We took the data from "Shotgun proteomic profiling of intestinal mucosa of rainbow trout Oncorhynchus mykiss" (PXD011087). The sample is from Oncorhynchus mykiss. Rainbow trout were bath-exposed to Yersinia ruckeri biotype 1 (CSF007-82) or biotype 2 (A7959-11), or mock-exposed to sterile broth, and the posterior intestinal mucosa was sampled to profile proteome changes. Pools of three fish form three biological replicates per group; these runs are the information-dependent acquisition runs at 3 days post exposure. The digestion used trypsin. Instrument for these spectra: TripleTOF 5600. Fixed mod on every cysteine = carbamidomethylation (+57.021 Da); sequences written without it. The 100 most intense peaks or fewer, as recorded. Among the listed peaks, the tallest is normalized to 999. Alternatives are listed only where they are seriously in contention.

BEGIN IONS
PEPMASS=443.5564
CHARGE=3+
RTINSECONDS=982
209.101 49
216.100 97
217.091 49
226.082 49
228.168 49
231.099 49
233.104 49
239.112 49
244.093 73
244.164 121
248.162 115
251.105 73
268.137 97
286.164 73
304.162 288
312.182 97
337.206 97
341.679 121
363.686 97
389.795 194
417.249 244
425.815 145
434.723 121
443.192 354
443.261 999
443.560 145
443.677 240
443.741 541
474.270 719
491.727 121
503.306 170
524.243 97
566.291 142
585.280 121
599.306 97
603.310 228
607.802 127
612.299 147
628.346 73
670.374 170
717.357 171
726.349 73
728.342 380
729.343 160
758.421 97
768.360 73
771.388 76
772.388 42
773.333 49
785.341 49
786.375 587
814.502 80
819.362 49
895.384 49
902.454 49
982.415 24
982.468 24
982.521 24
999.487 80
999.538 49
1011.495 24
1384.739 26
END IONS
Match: NSKPNANEGLER
Conf.: confident
Theoretical neutral mass: 1327.6480 Da | Mass error: -0.5 ppm | Protein: Chloride intracellular channel protein (LOC110498013, A0A060XCT7) | Location: 130-141 | Measured neutral mass: 1327.647 Da | Residues the ladder does not order: S2-K3, P4-A6, E11-R12
Marked peaks:
304.16: y2
417.25: y3
474.27: y4
603.31: y5
717.36: y6
999.49: y9
607.80: y11++
612.30: b6
726.35: b7
363.69: b7++
982.47: y9-NH3
491.73: y9-NH3++
599.31: y11-NH3++
524.24: b5-NH3
895.38: b9-NH3
443.56: p+++